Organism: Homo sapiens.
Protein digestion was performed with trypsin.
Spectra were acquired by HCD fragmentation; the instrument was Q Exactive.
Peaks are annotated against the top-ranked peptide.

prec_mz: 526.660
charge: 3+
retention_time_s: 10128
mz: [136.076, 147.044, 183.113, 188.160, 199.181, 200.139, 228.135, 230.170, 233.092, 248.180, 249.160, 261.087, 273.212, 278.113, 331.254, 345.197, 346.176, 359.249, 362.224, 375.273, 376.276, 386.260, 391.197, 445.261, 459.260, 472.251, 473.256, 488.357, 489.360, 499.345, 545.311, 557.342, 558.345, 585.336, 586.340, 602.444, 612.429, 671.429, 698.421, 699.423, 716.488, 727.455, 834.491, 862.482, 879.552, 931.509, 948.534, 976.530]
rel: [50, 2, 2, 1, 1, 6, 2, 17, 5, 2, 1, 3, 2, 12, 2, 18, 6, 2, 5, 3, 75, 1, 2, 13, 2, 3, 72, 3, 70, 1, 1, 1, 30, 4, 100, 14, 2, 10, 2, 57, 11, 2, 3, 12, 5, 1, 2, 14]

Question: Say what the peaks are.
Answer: 376.28 is y1; 489.36 is y2; 602.44 is y3; 716.49 is y4; 879.55 is y5; 345.20 is b1; 473.26 is b2; 586.34 is b3; 699.42 is b4; 862.48 is b5; 976.53 is b6; 359.25 is y1-NH3; 445.26 is a2; 558.35 is a3; 671.43 is a4; 834.49 is a5; 948.53 is a6; 200.14 is int NL-CO; 228.14 is int NL; 278.11 is int YN; 391.20 is int IYN; 136.08 is immonium Y; 230.17 is whole tag

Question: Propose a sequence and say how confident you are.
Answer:
1) (tmt)-DQLIYNLLK(tmt), 99%

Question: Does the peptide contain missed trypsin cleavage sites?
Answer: Missed cleavages: none.

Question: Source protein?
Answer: L-lactate dehydrogenase A chain (LDHA, P00338), residues 6 to 14.

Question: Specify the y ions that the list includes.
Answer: y1, y2, y3, y4 and y5.